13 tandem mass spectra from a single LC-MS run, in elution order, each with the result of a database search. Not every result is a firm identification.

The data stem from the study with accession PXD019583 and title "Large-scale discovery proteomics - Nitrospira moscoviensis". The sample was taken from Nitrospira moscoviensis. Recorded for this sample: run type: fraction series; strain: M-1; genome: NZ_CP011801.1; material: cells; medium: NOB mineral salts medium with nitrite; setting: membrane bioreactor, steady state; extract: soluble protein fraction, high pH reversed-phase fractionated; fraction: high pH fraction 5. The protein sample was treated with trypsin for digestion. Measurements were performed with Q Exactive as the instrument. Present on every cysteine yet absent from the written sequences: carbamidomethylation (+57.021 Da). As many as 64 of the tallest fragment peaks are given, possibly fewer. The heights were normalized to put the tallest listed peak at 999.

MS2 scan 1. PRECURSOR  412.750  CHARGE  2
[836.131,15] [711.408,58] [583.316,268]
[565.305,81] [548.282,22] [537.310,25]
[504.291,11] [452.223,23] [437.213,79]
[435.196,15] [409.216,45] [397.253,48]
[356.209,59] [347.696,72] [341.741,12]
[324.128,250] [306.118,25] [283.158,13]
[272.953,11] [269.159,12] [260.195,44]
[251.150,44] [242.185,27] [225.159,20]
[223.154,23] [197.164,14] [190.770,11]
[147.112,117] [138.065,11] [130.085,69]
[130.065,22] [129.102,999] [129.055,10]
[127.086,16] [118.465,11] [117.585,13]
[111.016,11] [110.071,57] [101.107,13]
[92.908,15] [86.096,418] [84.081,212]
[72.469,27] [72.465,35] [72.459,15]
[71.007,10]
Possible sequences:
#1 GEHIKIK: 70%
#2 something else: 30%
Assignments: immonium K-17 = 84.08, immonium L/I = 86.10, immonium K = 101.11, immonium H = 110.07, y1-18 = 129.10, y1-17 = 130.09, y1 = 147.11, y2-18 = 242.19, y2 = 260.20, b5^2+ = 283.16, b3-18 = 306.12, b3 = 324.13, a4 = 409.22, b4 = 437.21, a5 = 537.31, b5-17 = 548.28, b5 = 565.31

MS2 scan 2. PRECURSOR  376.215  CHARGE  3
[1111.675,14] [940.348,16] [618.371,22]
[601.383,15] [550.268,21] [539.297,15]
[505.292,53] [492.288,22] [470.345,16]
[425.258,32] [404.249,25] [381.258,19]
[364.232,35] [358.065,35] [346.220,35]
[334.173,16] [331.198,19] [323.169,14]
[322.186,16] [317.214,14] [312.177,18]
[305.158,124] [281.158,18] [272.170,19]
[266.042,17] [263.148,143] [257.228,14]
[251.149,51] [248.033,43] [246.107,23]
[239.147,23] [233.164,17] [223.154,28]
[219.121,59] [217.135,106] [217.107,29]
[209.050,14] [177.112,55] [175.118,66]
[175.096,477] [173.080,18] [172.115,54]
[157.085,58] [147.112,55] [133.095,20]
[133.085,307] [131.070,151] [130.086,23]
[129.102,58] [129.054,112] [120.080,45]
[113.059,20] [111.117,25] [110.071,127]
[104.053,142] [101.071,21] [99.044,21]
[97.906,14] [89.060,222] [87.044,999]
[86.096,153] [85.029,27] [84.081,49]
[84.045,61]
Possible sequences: unknown

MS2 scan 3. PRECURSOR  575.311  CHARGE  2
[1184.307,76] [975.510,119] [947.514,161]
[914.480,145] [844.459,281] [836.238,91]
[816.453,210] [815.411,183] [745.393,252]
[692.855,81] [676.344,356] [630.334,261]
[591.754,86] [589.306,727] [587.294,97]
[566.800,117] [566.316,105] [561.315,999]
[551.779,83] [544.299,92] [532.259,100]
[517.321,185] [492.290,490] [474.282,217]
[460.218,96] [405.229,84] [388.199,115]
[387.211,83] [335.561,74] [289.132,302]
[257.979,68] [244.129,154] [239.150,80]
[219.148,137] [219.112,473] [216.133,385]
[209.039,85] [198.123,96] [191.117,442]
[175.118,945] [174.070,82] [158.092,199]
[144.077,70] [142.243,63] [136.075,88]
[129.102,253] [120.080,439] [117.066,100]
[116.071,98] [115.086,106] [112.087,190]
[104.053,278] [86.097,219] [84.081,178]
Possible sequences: no reliable match

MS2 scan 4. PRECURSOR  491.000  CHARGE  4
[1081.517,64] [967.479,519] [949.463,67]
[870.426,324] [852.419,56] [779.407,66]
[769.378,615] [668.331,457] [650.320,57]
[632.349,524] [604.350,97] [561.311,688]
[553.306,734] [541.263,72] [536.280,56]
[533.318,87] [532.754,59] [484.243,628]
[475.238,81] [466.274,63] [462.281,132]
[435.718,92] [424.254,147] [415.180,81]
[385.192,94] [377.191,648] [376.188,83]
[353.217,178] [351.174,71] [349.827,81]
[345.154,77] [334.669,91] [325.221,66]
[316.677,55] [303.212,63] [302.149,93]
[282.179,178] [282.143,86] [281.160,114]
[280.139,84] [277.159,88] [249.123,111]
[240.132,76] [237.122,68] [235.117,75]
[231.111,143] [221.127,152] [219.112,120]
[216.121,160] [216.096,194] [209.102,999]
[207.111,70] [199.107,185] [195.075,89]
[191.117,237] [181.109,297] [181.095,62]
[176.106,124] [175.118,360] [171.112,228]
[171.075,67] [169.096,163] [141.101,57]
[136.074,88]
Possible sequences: none found

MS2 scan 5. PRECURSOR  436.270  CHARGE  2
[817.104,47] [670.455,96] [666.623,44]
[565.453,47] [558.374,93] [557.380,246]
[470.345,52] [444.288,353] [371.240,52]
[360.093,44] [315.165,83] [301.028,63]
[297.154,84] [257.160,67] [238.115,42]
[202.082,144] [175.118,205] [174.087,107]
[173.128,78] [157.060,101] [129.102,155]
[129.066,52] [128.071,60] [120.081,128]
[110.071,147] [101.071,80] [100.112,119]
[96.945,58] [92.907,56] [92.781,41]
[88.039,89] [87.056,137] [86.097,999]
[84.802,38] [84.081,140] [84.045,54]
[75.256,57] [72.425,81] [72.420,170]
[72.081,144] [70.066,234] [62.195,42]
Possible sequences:
#1 NSLIGLVR: 65%
#2 something else: 35%
Assignments: immonium V = 72.08, immonium L/I = 86.10, a1 = 87.06, a2 = 174.09, y1 = 175.12, b2 = 202.08, y2-17 = 257.16, b3-18 = 297.15, b3 = 315.17, y4 = 444.29, y5 = 557.38, y6 = 670.46

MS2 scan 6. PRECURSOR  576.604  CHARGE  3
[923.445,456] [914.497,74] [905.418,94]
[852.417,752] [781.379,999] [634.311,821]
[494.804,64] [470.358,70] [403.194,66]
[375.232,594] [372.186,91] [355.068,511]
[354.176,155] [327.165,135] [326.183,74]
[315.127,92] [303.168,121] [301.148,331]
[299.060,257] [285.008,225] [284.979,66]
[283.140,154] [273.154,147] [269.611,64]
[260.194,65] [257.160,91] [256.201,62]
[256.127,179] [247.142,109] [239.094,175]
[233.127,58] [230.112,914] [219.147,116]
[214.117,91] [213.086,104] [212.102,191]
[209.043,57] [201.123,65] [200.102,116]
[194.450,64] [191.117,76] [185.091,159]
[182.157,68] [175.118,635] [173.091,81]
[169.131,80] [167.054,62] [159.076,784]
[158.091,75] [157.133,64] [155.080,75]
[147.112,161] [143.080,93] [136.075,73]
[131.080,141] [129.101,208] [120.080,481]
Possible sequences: unknown

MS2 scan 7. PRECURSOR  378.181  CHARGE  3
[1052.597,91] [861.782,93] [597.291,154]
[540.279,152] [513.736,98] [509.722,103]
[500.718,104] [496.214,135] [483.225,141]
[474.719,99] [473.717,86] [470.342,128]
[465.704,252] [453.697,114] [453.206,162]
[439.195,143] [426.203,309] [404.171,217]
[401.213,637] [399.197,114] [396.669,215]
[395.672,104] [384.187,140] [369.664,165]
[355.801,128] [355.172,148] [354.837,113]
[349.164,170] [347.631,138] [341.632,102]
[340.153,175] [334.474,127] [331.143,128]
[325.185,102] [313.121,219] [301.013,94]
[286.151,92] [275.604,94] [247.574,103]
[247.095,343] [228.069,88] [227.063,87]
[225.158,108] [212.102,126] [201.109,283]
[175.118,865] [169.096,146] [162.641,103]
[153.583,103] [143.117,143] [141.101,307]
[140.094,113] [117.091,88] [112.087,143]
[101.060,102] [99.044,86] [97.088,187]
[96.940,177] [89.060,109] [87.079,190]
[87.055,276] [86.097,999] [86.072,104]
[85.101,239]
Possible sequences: none found

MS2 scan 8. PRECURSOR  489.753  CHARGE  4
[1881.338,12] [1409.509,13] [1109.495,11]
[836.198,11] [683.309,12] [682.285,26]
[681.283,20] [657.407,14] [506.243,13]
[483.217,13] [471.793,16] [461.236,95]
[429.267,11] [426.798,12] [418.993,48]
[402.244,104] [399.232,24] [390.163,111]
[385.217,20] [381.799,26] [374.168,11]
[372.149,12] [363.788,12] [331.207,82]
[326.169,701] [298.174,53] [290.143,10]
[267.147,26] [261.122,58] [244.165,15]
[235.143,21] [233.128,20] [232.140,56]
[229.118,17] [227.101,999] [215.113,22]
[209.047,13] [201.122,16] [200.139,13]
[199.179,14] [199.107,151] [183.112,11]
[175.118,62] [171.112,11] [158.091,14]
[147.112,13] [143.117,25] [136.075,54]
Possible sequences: unknown

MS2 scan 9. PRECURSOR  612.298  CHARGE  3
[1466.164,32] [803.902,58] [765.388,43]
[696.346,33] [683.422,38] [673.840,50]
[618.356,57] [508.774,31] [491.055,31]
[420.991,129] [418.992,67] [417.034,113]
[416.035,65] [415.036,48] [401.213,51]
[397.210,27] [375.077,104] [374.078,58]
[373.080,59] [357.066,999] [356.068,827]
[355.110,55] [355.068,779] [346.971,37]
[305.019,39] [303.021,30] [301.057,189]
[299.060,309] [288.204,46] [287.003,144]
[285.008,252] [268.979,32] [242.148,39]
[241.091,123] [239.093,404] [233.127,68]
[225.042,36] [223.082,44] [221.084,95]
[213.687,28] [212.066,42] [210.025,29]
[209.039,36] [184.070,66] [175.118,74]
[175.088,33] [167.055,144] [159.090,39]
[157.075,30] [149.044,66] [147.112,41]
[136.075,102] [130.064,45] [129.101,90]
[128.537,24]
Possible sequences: none found

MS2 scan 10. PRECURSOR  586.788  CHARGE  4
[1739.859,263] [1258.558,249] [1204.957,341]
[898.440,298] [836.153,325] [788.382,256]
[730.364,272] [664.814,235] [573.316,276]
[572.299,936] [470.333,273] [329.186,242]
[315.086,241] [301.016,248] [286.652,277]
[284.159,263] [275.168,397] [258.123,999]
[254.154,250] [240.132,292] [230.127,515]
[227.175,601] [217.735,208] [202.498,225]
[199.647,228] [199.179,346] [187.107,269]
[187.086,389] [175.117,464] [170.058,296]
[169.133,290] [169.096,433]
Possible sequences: not identified

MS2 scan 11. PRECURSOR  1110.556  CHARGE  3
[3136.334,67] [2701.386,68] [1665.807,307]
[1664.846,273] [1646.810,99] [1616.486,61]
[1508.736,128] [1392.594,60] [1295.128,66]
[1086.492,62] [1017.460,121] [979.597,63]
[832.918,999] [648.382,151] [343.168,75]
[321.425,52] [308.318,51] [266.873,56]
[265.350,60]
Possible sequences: no confident match

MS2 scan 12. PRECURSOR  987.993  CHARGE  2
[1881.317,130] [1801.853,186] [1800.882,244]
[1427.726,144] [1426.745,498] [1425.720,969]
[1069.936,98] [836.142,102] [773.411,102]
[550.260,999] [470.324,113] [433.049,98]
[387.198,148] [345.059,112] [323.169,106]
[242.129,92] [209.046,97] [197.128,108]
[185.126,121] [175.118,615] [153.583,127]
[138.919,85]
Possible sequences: unassigned

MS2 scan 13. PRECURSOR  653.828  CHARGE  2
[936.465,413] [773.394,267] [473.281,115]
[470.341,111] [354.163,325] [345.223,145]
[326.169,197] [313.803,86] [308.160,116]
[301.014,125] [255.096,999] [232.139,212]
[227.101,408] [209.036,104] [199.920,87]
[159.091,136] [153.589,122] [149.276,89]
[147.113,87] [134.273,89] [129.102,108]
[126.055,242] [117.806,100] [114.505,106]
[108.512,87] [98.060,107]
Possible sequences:
#1 EGFSIHYQAVR: 70%
#2 something else: 30%
Assignments: y3 = 345.22, y4 = 473.28, y6 = 773.39